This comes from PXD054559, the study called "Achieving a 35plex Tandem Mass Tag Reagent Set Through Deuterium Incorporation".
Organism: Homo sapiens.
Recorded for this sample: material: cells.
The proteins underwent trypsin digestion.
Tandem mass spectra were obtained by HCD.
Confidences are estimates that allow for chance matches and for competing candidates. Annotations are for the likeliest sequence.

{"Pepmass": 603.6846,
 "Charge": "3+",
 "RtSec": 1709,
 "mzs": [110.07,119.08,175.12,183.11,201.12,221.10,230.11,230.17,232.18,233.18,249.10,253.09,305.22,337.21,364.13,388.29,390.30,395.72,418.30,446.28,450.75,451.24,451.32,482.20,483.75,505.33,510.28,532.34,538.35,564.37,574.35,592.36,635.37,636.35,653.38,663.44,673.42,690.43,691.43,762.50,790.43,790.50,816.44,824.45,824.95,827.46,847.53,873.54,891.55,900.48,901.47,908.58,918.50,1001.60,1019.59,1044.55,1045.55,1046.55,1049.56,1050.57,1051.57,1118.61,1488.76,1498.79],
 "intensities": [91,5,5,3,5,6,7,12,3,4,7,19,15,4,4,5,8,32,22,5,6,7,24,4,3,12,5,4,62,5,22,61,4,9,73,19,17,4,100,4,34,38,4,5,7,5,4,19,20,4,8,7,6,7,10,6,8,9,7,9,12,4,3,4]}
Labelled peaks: 451.32 = y1, 538.35 = y2, 653.38 = y3, 790.43 = y4, 395.72 = y4++, 918.50 = y5, 510.28 = y6++, 1118.61 = y7, 418.30 = b1, 505.33 = b2, 592.36 = b3, 691.43 = b4, 790.50 = b5, 891.55 = b6, 636.35 = b9++, 635.37 = y3-H2O, 900.48 = y5-H2O, 901.47 = y5-NH3, 450.75 = y5-H2O++, 451.24 = y5-NH3++, 574.35 = b3-H2O, 673.42 = b4-H2O, 873.54 = b6-H2O, 1001.60 = b7-H2O, 390.30 = a1, 564.37 = a3, 663.44 = a4, 762.50 = a5, 183.11 = int. VT-H2O, 201.12 = int. VT, 230.11 = int. TQ, 253.09 = int. HD, 482.20 = int. TQHD, 110.07 = imm(H), 305.22 = whole tag
Putative IDs:
#1 [TMTpro]-LSSVVTQHDSK[TMTpro] (99%)
Mass error: +1.7 ppm
Matched intensity: 82%
Bonds covered: 10 of 10
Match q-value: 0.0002